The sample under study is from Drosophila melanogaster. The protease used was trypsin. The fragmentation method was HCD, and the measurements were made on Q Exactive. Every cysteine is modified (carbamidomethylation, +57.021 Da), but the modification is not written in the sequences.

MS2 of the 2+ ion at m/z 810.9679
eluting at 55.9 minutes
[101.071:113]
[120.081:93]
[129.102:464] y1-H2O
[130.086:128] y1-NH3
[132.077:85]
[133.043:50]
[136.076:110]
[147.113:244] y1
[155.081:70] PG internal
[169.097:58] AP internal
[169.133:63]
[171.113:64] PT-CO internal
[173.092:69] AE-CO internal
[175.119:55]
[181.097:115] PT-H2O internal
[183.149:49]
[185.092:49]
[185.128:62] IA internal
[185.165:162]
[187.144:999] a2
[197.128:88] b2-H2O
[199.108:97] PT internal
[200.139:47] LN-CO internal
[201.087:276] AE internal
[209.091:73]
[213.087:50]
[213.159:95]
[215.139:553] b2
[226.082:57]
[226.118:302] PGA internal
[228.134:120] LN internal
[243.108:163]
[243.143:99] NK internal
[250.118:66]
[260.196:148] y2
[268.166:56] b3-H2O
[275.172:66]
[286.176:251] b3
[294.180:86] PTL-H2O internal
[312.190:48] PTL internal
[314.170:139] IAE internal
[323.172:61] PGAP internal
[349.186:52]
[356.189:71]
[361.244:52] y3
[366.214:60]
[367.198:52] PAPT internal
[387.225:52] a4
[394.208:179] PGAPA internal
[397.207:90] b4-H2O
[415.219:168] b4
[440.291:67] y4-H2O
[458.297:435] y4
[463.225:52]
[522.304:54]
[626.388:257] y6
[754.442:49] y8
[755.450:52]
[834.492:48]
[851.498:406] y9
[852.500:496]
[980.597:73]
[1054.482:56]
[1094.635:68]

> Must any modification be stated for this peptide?
Negative.

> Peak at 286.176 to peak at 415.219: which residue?
The distance between the peaks is 129.043, which fits the residue mass of glutamate (E), 129.043.

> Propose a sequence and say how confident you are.
TIAELNKPGAPAPTLK, 99%